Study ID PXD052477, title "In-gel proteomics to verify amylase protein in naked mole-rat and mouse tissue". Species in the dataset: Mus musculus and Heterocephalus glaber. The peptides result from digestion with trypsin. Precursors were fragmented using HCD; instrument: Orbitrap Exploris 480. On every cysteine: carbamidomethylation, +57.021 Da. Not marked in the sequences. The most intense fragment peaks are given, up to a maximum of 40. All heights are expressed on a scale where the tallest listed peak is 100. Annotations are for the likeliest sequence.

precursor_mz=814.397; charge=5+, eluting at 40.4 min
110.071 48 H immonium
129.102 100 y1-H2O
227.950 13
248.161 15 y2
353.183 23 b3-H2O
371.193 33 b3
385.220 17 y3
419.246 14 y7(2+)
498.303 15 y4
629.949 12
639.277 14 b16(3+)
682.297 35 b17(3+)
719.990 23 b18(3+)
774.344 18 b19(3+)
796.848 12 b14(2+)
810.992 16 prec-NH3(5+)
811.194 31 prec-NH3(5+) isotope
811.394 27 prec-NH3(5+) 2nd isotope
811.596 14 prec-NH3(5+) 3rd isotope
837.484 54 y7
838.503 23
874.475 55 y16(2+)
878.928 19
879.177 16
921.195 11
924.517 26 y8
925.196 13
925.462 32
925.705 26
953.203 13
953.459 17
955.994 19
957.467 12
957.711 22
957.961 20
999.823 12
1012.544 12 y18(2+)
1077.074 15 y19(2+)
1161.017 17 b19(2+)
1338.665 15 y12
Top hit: [+42.0106]-AKEWGYASHNGPDHWHELYPIAKGDNQSPIELHTK
Est. probability: 90%
Calculated monoisotopic mass: 4066.9351 Da
Explained intensity: 70%
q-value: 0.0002
Observed mass: 4066.949 Da
Residues the ladder does not order: A1-E3, W4-H14, W15-H16, P20-K23, G24-Q27, P29-E31, T34-K35